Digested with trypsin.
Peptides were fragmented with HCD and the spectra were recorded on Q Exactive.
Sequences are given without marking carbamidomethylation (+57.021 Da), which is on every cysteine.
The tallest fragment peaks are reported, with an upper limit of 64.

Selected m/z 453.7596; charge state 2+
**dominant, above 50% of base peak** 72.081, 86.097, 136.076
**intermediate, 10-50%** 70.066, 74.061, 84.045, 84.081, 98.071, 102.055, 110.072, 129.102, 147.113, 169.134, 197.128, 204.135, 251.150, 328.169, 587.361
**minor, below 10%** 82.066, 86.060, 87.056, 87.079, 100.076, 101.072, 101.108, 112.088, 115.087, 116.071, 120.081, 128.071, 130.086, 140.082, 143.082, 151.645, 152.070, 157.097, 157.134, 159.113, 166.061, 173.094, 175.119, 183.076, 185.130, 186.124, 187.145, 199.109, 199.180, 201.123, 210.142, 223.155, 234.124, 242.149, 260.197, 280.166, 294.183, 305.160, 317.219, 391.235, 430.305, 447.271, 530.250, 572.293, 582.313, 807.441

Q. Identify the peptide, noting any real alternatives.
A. VGYPVMLK, probability 99%

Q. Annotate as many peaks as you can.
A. 70.066 (immonium P) | 72.081 (immonium V) | 84.081 (immonium K-NH3) | 86.097 (immonium L/I) | 101.108 (immonium K) | 129.102 (a2) | 130.086 (y1-NH3) | 136.076 (immonium Y) | 147.113 (y1) | 157.097 (b2) | 169.134 (internal PV-CO) | 197.128 (internal PV) | 260.197 (y2) | 294.183 (y5^2) | 328.169 (internal PVM) | 391.235 (y3) | 587.361 (y5) | 807.441 (y7)

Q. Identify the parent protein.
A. Pyruvate carboxylase (pyc, B0MJ44, Anaerostipes caccae), residues 156 to 163.

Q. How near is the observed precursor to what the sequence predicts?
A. Calculated m/z 453.7595 implies an error of +0.2 ppm.